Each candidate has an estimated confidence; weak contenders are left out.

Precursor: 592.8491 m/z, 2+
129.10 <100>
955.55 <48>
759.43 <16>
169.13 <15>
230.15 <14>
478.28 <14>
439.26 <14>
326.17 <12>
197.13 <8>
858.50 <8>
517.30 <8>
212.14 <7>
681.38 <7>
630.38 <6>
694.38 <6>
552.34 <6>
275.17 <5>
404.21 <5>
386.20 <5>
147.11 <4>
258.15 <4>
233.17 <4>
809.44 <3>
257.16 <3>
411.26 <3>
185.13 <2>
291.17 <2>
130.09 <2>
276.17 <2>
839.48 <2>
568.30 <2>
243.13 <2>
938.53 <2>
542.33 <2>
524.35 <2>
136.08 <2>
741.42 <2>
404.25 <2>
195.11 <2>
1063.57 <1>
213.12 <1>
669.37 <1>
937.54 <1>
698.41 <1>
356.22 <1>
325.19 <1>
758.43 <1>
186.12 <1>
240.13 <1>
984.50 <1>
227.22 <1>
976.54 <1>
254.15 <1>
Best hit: TKPVEIIEQK - 0.99
Modified residues: none | Molecular formula: C53H93N13O17 | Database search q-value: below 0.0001 | Order not shown by the fragments: none
Fragment ions:
129.10 <100> = y1-H2O
955.55 <48> = y8
759.43 <16> = y6
169.13 <15> = int(PV-CO)
230.15 <14> = b2
478.28 <14> = y8++
439.26 <14> = int(PVEI)
326.17 <12> = int(PVE)
197.13 <8> = int(PV)
858.50 <8> = y7
517.30 <8> = y4
212.14 <7> = b2-H2O
681.38 <7> = int(PVEIIE)
630.38 <6> = y5
694.38 <6> = ?
552.34 <6> = int(PVEII)
275.17 <5> = y2
404.21 <5> = y3
386.20 <5> = y3-H2O
147.11 <4> = y1
258.15 <4> = y2-NH3
233.17 <4> = ?
809.44 <3> = ?
257.16 <3> = y2-H2O
411.26 <3> = ?
185.13 <2> = ?
291.17 <2> = ?
130.09 <2> = y1-NH3
276.17 <2> = ?
839.48 <2> = ?
568.30 <2> = ?
243.13 <2> = int(EI)
938.53 <2> = y8-NH3
542.33 <2> = y9++
524.35 <2> = ?
136.08 <2> = ?
741.42 <2> = y6-H2O
404.25 <2> = ?
195.11 <2> = ?
1063.57 <1> = ?
213.12 <1> = b2-NH3
669.37 <1> = ?
937.54 <1> = y8-H2O
698.41 <1> = ?
356.22 <1> = int(EII)
325.19 <1> = ?
758.43 <1> = ?
186.12 <1> = ?
240.13 <1> = ?
984.50 <1> = ?
227.22 <1> = ?
976.54 <1> = ?
254.15 <1> = ?

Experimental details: Sample species: Danio rerio. The digest was prepared with trypsin. Precursors were fragmented using HCD.